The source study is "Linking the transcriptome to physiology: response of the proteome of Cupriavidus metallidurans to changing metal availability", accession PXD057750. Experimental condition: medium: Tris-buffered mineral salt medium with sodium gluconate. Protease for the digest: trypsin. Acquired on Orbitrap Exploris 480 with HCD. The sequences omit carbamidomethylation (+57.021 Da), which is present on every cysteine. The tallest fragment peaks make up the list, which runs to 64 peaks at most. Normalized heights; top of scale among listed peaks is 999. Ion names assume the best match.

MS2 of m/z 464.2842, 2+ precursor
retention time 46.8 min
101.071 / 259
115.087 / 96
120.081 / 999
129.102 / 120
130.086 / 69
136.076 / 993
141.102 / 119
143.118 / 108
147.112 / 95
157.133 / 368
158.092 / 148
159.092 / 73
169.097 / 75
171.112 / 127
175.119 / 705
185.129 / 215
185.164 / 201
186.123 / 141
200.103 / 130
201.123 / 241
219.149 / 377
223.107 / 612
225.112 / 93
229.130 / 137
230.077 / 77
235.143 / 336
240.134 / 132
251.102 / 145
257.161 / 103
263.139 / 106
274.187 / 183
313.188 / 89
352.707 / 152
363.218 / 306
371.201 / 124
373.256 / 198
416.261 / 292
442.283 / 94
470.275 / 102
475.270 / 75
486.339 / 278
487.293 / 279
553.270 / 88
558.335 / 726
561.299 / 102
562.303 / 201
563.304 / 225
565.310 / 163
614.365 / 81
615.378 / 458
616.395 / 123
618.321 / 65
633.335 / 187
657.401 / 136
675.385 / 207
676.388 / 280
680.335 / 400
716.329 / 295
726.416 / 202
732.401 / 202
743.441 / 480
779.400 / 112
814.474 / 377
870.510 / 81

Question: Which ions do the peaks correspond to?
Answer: 101.07 imm(Q) | 157.13 a2 | 158.09 y1-NH3 | 175.12 y1 | 185.13 b2 | 257.16 y2-NH3 | 274.19 y2 | 313.19 b3 | 363.22 y6-H2O(2+) | 373.26 y3 | 486.34 y4 | 615.38 y5 | 726.42 y6-NH3 | 743.44 y6 | 814.47 y7

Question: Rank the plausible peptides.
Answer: LAQELVVR 0.99

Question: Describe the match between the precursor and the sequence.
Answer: The theoretical m/z is 464.2847, which gives an error of -1.2 ppm.

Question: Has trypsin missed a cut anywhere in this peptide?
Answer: No missed sites.

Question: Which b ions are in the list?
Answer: b2 and b3.

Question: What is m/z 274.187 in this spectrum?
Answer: The ion at m/z 274.187 is y2, corresponding to the last 2 residues (VR), charge 1+.